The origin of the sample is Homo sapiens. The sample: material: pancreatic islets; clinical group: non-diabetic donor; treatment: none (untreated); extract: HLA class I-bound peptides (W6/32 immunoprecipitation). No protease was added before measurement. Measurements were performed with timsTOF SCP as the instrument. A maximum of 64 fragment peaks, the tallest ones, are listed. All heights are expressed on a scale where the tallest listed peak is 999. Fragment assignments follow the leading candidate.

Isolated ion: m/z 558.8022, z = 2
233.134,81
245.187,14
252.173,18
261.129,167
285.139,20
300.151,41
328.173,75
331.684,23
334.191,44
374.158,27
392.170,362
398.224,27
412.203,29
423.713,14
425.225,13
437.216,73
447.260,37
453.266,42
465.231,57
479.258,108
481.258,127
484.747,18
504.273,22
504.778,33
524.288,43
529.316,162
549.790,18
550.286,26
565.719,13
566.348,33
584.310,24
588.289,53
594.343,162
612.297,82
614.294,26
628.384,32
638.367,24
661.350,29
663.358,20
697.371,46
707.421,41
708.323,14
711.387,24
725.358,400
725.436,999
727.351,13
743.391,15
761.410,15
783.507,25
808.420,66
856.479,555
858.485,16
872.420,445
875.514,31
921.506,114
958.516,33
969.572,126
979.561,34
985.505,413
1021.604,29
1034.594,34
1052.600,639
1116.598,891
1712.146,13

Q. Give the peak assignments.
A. {"245.187": "y2 +LL", "529.316": "y4 +HF", "628.384": "y5 +V", "725.436": "y6 +P", "856.479": "y7 +M", "969.572": "y8 +L", "261.129": "b2 +M[Oxidation]L", "392.170": "b3 +M", "588.289": "b5 +PV", "725.358": "b6 +H", "872.420": "b7 +F", "985.505": "b8 +L", "328.173": "b3-CH4SO", "374.158": "b3-H2O", "425.225": "b4-CH4SO", "524.288": "b5-CH4SO", "661.350": "b6-CH4SO", "808.420": "b7-CH4SO", "921.506": "b8-CH4SO", "233.134": "a2", "550.286": "prec-NH3^2", "1116.598": "prec", "285.139": "int. HF", "334.191": "int. PVH", "398.224": "int. HFL", "465.231": "int. MPVH", "481.258": "int. PVHF", "594.343": "int. PVHFL"}

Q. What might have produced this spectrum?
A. M[Oxidation]LMPVHFLL
Chance of being right: 99%

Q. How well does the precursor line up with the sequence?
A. A theoretical m/z of 558.8008 puts the error at +2.4 ppm.

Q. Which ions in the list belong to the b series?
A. b2, b3, b5, b6, b7 and b8.

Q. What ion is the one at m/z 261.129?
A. Assignment for m/z 261.129: b2, i.e. the first 2 residues (ML), charge 1+.

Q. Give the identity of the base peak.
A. Peak m/z 725.436 -> y6: the last 6 residues (PVHFLL), charge 1+.